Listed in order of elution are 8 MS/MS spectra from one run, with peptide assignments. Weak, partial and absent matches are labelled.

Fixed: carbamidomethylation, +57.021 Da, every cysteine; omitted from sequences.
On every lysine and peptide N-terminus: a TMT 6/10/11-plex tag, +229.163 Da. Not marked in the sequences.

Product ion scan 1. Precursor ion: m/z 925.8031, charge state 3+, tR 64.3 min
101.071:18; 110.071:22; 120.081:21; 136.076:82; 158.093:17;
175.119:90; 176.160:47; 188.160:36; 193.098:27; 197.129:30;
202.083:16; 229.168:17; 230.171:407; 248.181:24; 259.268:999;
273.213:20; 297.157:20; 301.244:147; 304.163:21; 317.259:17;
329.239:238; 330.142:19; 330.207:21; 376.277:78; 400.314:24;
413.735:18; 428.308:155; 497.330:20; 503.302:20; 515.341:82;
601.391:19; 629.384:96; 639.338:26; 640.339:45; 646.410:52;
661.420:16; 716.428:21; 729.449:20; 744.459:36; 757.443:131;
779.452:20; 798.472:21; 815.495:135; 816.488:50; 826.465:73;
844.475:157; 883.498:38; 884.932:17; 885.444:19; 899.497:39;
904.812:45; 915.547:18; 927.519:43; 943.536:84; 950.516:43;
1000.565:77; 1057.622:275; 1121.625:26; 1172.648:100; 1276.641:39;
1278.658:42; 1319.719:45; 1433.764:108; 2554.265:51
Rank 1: VVSNQSVGYDNFDIEAM(ox)KER
Posterior probability: 0.99
Order not shown by the fragments: Y9-D10, N11-D13, I14-M17
Labelled peaks: y(1) at 175.12, y(2) at 304.16, y(3) at 661.42, y(7) at 1121.63, b(1) at 329.24, b(2) at 428.31, b(3) at 515.34, b(4) at 629.38, b(5) at 757.44, b(6) at 844.48, b(7) at 943.54, b(8) at 1000.57, b(10) at 1278.66, y(1)-NH3 at 158.09, y(4)-CH4SO at 744.46, y(5)-CH4SO at 815.50, y(7)-CH4SO at 1057.62, y(8)-CH4SO at 1172.65, y(9)-CH4SO at 1319.72, y(10)-CH4SO at 1433.76, b(3)-H2O at 497.33, b(6)-H2O at 826.47, a(1) at 301.24, a(2) at 400.31, a(4) at 601.39, a(5) at 729.45, a(7) at 915.55, int. SNQ at 330.14, immonium Q at 101.07, immonium F at 120.08, immonium Y at 136.08, cleaved tag at 230.17

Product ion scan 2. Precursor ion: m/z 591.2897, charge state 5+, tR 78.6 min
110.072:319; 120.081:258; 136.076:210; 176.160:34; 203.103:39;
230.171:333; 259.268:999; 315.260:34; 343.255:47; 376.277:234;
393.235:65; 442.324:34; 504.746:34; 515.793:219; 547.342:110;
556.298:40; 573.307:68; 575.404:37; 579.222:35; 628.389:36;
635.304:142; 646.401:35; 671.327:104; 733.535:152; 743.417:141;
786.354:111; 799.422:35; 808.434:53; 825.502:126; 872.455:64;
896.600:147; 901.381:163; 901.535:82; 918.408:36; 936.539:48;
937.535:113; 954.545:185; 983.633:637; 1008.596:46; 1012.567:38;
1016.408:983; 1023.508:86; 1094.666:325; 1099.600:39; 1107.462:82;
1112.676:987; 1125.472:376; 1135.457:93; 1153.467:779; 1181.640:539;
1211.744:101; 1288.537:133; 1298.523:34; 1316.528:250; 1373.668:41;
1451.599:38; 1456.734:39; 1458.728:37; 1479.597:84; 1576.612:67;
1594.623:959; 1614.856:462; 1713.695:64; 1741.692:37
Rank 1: YYDDDDHYYDFVESYKK
Posterior probability: 0.99
Order not shown by the fragments: none
Labelled peaks: y(1) at 376.28, y(2) at 733.54, y(3) at 896.60, y(4) at 983.63, y(5) at 1112.68, y(6) at 1211.74, b(1) at 393.24, b(2) at 556.30, b(3) at 671.33, b(4) at 786.35, b(5) at 901.38, b(6) at 1016.41, b(7) at 1153.47, b(8) at 1316.53, b(9) at 1479.60, b(10) at 1594.62, b(11) at 1741.69, y(5)-H2O at 1094.67, b(7)-H2O at 1135.46, b(8)-H2O at 1298.52, b(10)-H2O at 1576.61, a(7) at 1125.47, a(8) at 1288.54, a(9) at 1451.60, a(11) at 1713.70, int. DHYY at 579.22, immonium H at 110.07, immonium F at 120.08, immonium Y at 136.08, cleaved tag at 230.17

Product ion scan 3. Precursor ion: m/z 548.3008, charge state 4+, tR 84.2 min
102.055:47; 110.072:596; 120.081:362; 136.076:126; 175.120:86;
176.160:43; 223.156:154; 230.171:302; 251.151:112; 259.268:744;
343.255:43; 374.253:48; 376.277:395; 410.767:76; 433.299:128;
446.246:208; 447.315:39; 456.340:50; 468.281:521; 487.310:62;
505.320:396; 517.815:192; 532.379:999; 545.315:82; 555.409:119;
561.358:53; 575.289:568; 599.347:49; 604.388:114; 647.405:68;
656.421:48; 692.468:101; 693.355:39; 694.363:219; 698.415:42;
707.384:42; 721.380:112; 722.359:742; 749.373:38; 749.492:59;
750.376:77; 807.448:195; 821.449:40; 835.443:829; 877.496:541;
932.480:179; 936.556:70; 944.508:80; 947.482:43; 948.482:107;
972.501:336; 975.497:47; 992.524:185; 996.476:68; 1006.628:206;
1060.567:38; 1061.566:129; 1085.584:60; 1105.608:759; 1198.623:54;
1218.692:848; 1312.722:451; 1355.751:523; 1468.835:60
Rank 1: TDEFLHIIDTEDKR
Posterior probability: 0.99
Order not shown by the fragments: T1-D2, T10-E11
Labelled peaks: y(1) at 175.12, y(2) at 532.38, y(3) at 647.41, y(5) at 877.50, y(6) at 992.52, y(7) at 1105.61, y(8) at 1218.69, y(9) at 1355.75, y(10) at 1468.84, b(2) at 446.25, b(3) at 575.29, b(4) at 722.36, b(5) at 835.44, b(6) at 972.50, b(7) at 1085.58, y(6)-NH3 at 975.50, a(4) at 694.36, a(5) at 807.45, a(6) at 944.51, int. LH-CO at 223.16, int. LH at 251.15, immonium E at 102.06, immonium H at 110.07, immonium F at 120.08, cleaved tag at 230.17
Likely also present: IIVHQDVYDEFVEK [z=4] - y(1) at 376.28, b(2) at 456.34, y(2) at 505.32, b(3) at 555.41, y(3) at 604.39, b(4) at 692.47, b(9) at 1312.72

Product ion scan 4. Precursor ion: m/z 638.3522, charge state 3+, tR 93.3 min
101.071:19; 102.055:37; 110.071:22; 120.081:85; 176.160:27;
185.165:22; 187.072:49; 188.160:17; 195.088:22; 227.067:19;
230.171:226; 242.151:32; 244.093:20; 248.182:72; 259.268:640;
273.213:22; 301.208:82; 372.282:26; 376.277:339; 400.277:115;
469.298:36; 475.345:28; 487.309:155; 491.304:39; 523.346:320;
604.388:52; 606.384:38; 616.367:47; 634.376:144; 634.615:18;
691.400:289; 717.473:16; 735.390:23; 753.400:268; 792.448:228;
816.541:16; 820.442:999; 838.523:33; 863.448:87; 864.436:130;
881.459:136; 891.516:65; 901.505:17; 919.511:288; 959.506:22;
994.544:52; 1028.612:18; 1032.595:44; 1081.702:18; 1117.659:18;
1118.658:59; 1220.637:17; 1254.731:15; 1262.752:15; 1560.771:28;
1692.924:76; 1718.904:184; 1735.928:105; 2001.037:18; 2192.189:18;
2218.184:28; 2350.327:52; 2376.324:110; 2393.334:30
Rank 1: AVSFGEVLQDDFK
Posterior probability: 0.99
Order not shown by the fragments: none
Labelled peaks: y(1) at 376.28, y(2) at 523.35, y(4) at 753.40, y(5) at 881.46, y(6) at 994.54, b(1) at 301.21, b(2) at 400.28, b(3) at 487.31, b(4) at 634.38, b(5) at 691.40, b(6) at 820.44, b(7) at 919.51, b(8) at 1032.60, y(4)-H2O at 735.39, y(5)-H2O at 863.45, y(5)-NH3 at 864.44, b(3)-H2O at 469.30, b(4)-H2O at 616.37, b(7)-H2O at 901.51, a(1) at 273.21, a(2) at 372.28, a(4) at 606.38, a(6) at 792.45, a(7) at 891.52, int. GE at 187.07, int. LQ at 242.15, int. QD at 244.09, immonium Q at 101.07, immonium E at 102.06, immonium F at 120.08, cleaved tag at 230.17

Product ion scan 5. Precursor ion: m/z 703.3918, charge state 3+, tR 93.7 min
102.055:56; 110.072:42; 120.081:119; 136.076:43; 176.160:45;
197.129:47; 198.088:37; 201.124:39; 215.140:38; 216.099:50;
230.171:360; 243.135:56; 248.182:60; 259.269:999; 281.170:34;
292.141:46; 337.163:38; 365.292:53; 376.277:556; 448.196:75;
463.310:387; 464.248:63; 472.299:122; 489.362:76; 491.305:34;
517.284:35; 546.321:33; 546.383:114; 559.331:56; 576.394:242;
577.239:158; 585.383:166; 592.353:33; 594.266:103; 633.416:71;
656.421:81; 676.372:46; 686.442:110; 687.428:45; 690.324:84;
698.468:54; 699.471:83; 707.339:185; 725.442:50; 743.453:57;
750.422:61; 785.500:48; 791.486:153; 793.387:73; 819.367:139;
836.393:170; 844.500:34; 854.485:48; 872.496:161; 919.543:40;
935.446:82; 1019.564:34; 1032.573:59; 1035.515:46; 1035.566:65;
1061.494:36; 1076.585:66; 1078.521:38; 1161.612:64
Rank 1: ELIISMDEVVGTTDK
Posterior probability: 0.99
Order not shown by the fragments: E1-L2, M6-V10, G11-T12
Labelled peaks: y(1) at 376.28, y(2) at 491.31, y(3) at 592.35, y(5) at 750.42, b(2) at 472.30, b(3) at 585.38, b(4) at 698.47, b(5) at 785.50, y(4)-NH3 at 676.37, immonium E at 102.06, cleaved tag at 230.17

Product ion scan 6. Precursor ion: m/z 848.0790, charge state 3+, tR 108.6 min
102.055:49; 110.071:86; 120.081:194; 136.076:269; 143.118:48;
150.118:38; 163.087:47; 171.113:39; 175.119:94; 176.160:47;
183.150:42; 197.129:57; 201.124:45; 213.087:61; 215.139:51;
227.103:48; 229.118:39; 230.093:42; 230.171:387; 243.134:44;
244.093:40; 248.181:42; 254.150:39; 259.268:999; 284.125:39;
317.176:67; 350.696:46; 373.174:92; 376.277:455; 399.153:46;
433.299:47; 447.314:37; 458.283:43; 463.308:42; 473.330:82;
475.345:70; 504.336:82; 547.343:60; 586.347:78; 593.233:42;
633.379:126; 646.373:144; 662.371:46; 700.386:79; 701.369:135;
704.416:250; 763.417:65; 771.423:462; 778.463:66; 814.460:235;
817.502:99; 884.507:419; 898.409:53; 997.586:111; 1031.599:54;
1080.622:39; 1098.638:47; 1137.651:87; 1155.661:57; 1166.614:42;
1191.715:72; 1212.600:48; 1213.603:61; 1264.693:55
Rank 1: WLGIDWDESVDVGGEYGPYR
Posterior probability: 0.60
Labelled peaks: y(1) at 175.12, y(8) at 898.41, b(3) at 586.35, b(5) at 814.46, immonium E at 102.06, immonium Y at 136.08, cleaved tag at 230.17
Likely also present: EVQNAILTGIELDVLAEQK [z=3] - y(1) at 376.28, b(2) at 458.28, y(2) at 504.34, y(3) at 633.38, b(4) at 700.39, y(4) at 704.42, b(5) at 771.42, y(5) at 817.50, b(6) at 884.51, b(7) at 997.59, y(7) at 1031.60, b(8) at 1098.64, b(9) at 1155.66

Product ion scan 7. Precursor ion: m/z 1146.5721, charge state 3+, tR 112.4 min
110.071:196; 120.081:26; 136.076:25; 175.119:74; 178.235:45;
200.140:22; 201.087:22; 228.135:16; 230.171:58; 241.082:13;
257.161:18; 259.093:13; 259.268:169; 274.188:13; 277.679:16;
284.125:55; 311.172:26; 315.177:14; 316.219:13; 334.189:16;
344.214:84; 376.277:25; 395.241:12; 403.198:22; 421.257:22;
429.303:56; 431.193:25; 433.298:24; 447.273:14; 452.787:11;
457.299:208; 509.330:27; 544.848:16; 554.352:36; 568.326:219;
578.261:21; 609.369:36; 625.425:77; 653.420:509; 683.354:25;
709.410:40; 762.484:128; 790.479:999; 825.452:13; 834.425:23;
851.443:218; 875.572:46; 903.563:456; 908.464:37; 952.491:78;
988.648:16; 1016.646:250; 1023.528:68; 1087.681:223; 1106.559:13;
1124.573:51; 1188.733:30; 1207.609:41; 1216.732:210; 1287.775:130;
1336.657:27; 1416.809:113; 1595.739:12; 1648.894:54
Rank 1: NIPVHILAEAEYSIEEEM(ox)TATPADFFVR
Posterior probability: 0.99
Order not shown by the fragments: Y12-M18, P22-A23
Labelled peaks: y(1) at 175.12, y(2) at 274.19, y(3) at 421.26, y(4) at 568.33, y(5) at 683.35, y(7) at 851.44, y(8) at 952.49, y(9) at 1023.53, y(10) at 1124.57, b(1) at 344.21, b(2) at 457.30, b(3) at 554.35, b(4) at 653.42, b(5) at 790.48, b(6) at 903.56, b(7) at 1016.65, b(8) at 1087.68, b(9) at 1216.73, b(10) at 1287.78, b(11) at 1416.81, y(2)-NH3 at 257.16, y(10)-H2O at 1106.56, y(11)-CH4SO at 1207.61, y(12)-CH4SO at 1336.66, b(13)-H2O at 1648.89, a(1) at 316.22, a(2) at 429.30, a(4) at 625.43, a(5) at 762.48, a(6) at 875.57, a(7) at 988.65, a(9) at 1188.73, int. AE at 201.09, int. EE-H2O at 241.08, int. EE at 259.09, int. PAD at 284.13, int. PVH at 334.19, int. PADF at 431.19, int. IPVH at 447.27, int. PADFF at 578.26, immonium H at 110.07, immonium F at 120.08, immonium Y at 136.08, cleaved tag at 230.17

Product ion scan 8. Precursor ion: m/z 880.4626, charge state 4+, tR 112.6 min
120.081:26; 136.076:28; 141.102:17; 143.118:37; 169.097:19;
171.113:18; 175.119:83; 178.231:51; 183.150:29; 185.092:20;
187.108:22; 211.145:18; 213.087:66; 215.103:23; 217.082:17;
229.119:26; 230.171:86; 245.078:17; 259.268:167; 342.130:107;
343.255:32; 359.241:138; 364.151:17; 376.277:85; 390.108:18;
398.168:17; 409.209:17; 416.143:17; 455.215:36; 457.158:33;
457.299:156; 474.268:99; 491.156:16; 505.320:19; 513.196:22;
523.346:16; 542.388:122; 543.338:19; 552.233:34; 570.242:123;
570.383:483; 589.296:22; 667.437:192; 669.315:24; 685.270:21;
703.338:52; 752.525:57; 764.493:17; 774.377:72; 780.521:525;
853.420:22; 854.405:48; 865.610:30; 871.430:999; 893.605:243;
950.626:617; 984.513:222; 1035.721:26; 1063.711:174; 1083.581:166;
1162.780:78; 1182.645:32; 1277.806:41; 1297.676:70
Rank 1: LNIPIIGIVDTNCDPDEIDVVIPANDDAIR
Posterior probability: 0.99
Order not shown by the fragments: T11-I18, A28-I29
Labelled peaks: y(1) at 175.12, y(3) at 359.24, y(4) at 474.27, y(5) at 589.30, y(6) at 703.34, y(7) at 774.38, y(8) at 871.43, y(9) at 984.51, y(10) at 1083.58, y(11) at 1182.65, y(12) at 1297.68, b(1) at 343.26, b(2) at 457.30, b(3) at 570.38, b(4) at 667.44, b(5) at 780.52, b(6) at 893.61, b(7) at 950.63, b(8) at 1063.71, b(9) at 1162.78, b(10) at 1277.81, y(8)-H2O at 853.42, y(8)-NH3 at 854.41, a(3) at 542.39, a(5) at 752.53, a(6) at 865.61, a(8) at 1035.72, int. PA-CO at 141.10, int. IG-CO at 143.12, int. PA at 169.10, int. IG at 171.11, int. IP-CO at 183.15, int. DP-CO at 185.09, int. VD-CO at 187.11, int. IP at 211.15, int. DP at 213.09, int. VD at 215.10, int. DT at 217.08, int. ID at 229.12, int. DE at 245.08, int. PDE at 342.13, int. NCD at 390.11, int. PAND at 398.17, int. ANDD at 416.14, int. PDEI at 455.22, int. DPDE at 457.16, int. DTNC at 491.16, int. PANDD at 513.20, int. PDEID at 570.24, int. PDEIDV at 669.32, cleaved tag at 230.17

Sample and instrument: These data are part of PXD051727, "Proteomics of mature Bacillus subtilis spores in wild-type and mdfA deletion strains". The sample derives from Bacillus subtilis PY79. Conditions of this sample: strain: PY79; material: mature spores; extract: high pH reversed-phase peptide fraction; fraction: 3. The peptides result from digestion with trypsin. MS/MS acquired on Orbitrap Fusion.